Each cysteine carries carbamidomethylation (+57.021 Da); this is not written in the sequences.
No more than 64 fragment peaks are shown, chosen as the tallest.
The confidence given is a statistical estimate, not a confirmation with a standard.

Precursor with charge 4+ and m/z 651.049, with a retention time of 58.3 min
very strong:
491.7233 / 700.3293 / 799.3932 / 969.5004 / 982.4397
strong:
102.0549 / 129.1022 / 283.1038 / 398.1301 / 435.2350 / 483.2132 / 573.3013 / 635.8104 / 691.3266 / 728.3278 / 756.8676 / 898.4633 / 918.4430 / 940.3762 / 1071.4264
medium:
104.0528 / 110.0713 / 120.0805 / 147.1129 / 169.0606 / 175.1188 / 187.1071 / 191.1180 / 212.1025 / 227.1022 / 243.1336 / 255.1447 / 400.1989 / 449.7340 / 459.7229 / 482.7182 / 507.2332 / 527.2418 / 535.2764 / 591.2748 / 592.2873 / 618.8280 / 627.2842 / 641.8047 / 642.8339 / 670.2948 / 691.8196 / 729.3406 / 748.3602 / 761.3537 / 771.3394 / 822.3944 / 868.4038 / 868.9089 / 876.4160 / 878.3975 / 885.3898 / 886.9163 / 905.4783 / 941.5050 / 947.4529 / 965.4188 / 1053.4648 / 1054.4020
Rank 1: EGNDLYHEMIESNVNKHGGGEGSK
Certainty: probable
Modifications: none | Molecular formula: C107H165N33O41S | Calculated monoisotopic mass: 2600.1561 Da | Matched intensity: 37% | Bonds covered: 11 of 23 | Order not shown by the fragments: E1-D4, L5-H7, V14-K16, G18-S23
Marked peaks:
a(1)	102.0549
immonium M	104.0528
immonium H	110.0713
y(1)-H2O	129.1022
y(1)	147.1129
b(2)-H2O	169.0606
b(3)-H2O	283.1038
b(4)-H2O	398.1301
y(11)²⁺	535.2764
y(7)	591.2748
y(12)²⁺	592.2873
y(13)²⁺	635.8104
y(14)-H2O²⁺	691.3266
y(14)-NH3²⁺	691.8196
y(14)²⁺	700.3293
y(8)	728.3278
y(20)³⁺	729.3406
y(15)-NH3²⁺	748.3602
y(15)²⁺	756.8676
y(16)²⁺	822.3944
y(17)-NH3²⁺	878.3975
y(17)²⁺	886.9163
b(8)-H2O	940.3762
b(9)-H2O	1071.4264
Probably co-isolated: RTDLSPEVAPNTYNAM[Oxidation]R/3 at m/z 650.98, with y(1) 175.1188, y(4) 507.2332, b(5) 573.3013, y(5) 670.2948, b(7) 799.3932, y(7) 885.3898, b(8) 898.4633, b(9) 969.5004, y(8) 982.4397

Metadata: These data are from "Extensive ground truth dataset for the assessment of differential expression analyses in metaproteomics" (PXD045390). Proteins were subjected to digestion with trypsin. These are HCD spectra acquired on Orbitrap Exploris 480.